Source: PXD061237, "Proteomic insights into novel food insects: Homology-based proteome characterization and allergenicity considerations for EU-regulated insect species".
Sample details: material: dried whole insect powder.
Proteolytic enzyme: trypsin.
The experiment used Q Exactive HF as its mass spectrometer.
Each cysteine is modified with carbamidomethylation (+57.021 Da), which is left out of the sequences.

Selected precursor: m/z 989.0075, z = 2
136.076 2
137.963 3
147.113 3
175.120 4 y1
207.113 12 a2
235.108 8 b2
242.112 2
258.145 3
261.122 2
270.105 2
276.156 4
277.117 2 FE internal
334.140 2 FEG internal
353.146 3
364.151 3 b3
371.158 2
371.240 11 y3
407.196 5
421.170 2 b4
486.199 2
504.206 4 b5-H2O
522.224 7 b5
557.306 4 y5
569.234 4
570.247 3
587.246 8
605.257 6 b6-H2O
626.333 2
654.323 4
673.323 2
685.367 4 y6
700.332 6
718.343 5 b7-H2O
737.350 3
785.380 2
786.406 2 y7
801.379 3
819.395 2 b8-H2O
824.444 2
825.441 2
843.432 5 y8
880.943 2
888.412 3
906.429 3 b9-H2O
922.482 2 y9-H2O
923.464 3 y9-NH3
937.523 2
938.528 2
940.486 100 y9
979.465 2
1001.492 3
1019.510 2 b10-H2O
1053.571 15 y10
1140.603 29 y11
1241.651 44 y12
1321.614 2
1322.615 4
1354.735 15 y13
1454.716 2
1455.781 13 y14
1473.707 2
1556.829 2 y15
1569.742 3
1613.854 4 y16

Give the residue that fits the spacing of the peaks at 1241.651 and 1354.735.
It works out to 113.084, which fits leucine or isoleucine (L/I) (residue mass 113.084).

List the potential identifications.
SFEGTTLTSLPGTQGEPVR (very strong)